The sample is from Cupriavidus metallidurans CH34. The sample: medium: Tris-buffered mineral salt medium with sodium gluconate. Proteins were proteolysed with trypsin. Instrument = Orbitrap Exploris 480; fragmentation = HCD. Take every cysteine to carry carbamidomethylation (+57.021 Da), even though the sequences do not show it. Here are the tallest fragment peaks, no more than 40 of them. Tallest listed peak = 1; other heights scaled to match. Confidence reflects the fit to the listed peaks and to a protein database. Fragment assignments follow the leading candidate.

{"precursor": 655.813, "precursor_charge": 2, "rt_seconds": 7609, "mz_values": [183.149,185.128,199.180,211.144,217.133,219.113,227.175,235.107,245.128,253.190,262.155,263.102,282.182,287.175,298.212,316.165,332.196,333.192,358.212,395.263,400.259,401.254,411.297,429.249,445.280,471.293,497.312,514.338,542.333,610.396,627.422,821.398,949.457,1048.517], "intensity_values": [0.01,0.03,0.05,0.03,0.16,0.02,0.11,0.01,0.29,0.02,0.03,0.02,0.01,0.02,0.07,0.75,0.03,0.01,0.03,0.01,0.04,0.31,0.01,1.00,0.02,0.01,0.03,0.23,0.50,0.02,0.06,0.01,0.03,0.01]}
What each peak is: 821.398 -> y6, 949.457 -> y8 +GA, 1048.517 -> y9 +V, 263.102 -> b2 +FD, 235.107 -> a2
Ranked matches: {"FDVGALESWMR": "fairly confident, 90%"}
PTMs: none
Monoisotopic mass: 1309.6125 Da
Backbone bonds with an ion: 3 of 10
Measured neutral mass: 1309.611 Da
Order not shown by the fragments: F1-D2, G4-A5, L6-R11